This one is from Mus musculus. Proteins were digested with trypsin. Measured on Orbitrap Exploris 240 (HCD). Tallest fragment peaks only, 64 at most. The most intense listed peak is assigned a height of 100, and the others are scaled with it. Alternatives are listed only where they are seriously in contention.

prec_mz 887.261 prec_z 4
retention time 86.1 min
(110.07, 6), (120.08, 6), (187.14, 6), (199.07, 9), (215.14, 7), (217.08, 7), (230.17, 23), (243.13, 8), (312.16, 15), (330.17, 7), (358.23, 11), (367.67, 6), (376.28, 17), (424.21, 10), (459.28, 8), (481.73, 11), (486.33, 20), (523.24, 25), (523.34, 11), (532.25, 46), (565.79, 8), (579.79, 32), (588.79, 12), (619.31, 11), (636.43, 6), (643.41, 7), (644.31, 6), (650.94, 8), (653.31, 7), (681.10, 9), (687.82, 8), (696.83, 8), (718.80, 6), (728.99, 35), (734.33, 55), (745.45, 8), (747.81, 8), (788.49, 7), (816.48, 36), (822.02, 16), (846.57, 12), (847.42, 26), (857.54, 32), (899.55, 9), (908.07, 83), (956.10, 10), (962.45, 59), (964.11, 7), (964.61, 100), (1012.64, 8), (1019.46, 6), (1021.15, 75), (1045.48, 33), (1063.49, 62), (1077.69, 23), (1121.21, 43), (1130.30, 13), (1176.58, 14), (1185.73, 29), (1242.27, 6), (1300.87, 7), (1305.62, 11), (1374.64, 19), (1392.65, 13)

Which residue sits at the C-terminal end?
K, lysine.

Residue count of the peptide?
Its length is 25 residues.

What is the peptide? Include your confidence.
1. [+229.1629]-QTC[+57.0215]DLDTLESLLLTAADRPK[+229.1629]PLLFK[+229.1629], probability 99%

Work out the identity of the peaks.
376.28 y1
523.34 y2
636.43 y3
846.57 y5
1300.87 y7
650.94 y7^2+
728.99 y8^2+
486.33 y8^3+
822.02 y10^2+
857.54 y11^2+
908.07 y12^2+
964.61 y13^2+
643.41 y13^3+
1021.15 y14^2+
681.10 y14^3+
1077.69 y15^2+
718.80 y15^3+
1121.21 y16^2+
747.81 y16^3+
1185.73 y17^2+
1242.27 y18^2+
358.23 b1
459.28 b2
619.31 b3
734.33 b4
847.42 b5
962.45 b6
1063.49 b7
1176.58 b8
1305.62 b9
1392.65 b10
899.55 y12-NH3^2+
956.10 y13-NH3^2+
1012.64 y14-NH3^2+
1045.48 b7-H2O
1374.64 b10-H2O
187.14 TL-CO internal
199.07 DT-H2O internal
215.14 TL internal
217.08 DT internal
243.13 LE internal
312.16 LDT-H2O internal
330.17 LDT internal
120.08 immonium F
230.17 tag ion

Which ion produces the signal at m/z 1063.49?
The signal at m/z 1063.49 is annotated b7: the first 7 residues (QTCDLDT), charge 1+.

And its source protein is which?
UDP-glucose:glycoprotein glucosyltransferase 1 (Uggt1, Q6P5E4), residues 157 to 181.

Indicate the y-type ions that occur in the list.
y1, y2, y3, y5, y7, y8, y10, y11, y12, y13, y14, y15, y16, y17 and y18.